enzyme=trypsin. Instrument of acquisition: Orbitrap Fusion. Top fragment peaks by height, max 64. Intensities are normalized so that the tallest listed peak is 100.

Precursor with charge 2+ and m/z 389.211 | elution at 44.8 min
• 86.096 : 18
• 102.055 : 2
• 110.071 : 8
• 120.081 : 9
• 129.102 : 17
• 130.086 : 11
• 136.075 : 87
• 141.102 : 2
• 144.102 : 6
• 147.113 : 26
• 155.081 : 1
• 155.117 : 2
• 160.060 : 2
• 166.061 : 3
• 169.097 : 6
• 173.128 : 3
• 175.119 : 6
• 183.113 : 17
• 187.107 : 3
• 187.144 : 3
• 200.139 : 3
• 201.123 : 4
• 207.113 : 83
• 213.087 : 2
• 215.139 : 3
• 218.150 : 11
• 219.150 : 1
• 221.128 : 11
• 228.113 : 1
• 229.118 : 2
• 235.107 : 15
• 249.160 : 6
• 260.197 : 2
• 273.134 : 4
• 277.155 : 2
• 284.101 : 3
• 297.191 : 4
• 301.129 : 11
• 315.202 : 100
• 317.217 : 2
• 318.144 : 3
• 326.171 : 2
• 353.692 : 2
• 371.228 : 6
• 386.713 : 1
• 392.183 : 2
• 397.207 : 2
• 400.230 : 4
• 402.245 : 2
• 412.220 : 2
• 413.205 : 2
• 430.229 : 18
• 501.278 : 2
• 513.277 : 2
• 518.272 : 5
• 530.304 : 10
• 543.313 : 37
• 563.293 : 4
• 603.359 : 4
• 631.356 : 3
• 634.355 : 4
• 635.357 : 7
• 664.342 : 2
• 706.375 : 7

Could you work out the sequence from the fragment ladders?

The precursor is at m/z 389.211, its charge is 2+, and its neutral mass is 776.407 Da.

The y series goes from the C-terminus, and its starting value is water plus a proton (19.018):
y1 147.113: +128.095 = K
y2 218.150: +71.037 = A
y3 315.202: +97.052 = P
y4 430.229: +115.027 = D
y5 543.313: +113.084 = L/I
y6 706.375: +163.062 = Y
From the final y ion to the full peptide (MH+): 71.04 = A

Answer: the peptide is AYIDPAK, with calculated mass 776.407 Da. Note that the steps do not separate L from I.

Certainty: 0.99
Peak assignments: 315.202 [y3] | 136.075 [Y immonium] | 207.113 [a2] | 543.313 [y5] | 147.113 [y1] | 86.096 [L/I immonium] | 430.229 [y4] | 129.102 [y1-H2O] | 235.107 [b2] | 130.086 [y1-NH3] | 218.150 [y2] | 706.375 [y6] | 249.160 [internal YI-CO] | 169.097 [internal PA] | 297.191 [y3-H2O] | 201.123 [y2-NH3] | 200.139 [y2-H2O] | 141.102 [internal PA-CO] | 397.207 [internal IDPA] | 229.118 [internal ID] | 413.205 [y4-NH3] | 326.171 [internal IDP] | 412.220 [y4-H2O] | 353.692 [y6^2] | 213.087 [internal DP] | 277.155 [internal YI] | 392.183 [internal YID]